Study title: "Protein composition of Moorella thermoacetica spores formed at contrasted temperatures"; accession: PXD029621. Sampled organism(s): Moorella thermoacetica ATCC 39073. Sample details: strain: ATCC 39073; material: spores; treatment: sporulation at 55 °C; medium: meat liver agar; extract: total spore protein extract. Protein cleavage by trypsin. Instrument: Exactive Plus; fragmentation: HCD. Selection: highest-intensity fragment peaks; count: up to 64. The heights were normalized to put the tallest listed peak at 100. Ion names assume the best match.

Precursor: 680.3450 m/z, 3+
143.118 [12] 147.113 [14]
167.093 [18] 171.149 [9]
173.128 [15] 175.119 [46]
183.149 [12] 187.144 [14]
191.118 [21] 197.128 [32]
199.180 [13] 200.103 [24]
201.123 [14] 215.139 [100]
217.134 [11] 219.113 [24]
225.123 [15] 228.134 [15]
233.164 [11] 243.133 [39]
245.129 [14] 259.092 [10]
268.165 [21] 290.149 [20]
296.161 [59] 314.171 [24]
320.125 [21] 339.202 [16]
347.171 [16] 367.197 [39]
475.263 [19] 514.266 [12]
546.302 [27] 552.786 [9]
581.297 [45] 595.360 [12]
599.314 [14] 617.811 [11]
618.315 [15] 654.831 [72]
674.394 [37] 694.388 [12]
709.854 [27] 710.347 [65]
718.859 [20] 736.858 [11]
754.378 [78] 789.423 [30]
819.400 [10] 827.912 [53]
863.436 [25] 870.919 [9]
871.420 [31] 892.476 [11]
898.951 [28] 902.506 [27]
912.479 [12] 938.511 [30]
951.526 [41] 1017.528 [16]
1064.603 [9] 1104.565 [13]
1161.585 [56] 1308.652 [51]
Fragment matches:
- 175.119: y_1
- 475.263: y_4
- 546.302: y_5
- 674.394: y_6
- 789.423: y_7
- 902.506: y_8
- 1017.528: y_9
- 1104.565: y_10
- 552.786: y_10²⁺
- 1161.585: y_11
- 581.297: y_11²⁺
- 1308.652: y_12
- 654.831: y_12²⁺
- 718.859: y_13²⁺
- 754.378: y_14²⁺
- 827.912: y_15²⁺
- 863.436: y_16²⁺
- 898.951: y_17²⁺
- 243.133: b_2
- 314.171: b_3
- 709.854: y_13-H2O²⁺
- 710.347: y_13-NH3²⁺
- 819.400: y_15-NH3²⁺
- 225.123: b_2-H2O
- 296.161: b_3-H2O
- 367.197: b_4-H2O
- 514.266: b_5-H2O
- 215.139: a_2
- 191.118: internal-AF-CO
- 200.103: internal-AQ
- 219.113: internal-AF
- 290.149: internal-AAF
- 347.171: internal-FAQ
Peptide call: ELAAFAQFGSDLDKATQAR
Confidence in the match: confident, 99%
Mods: none | Chemical formula: C89H139N25O30 | Mass error: +0.6 ppm | Cleavages seen: 15 of 18 | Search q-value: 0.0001 | Precursor neutral mass: 2038.013 Da | Order taken from the database: E1-L2, T16-A18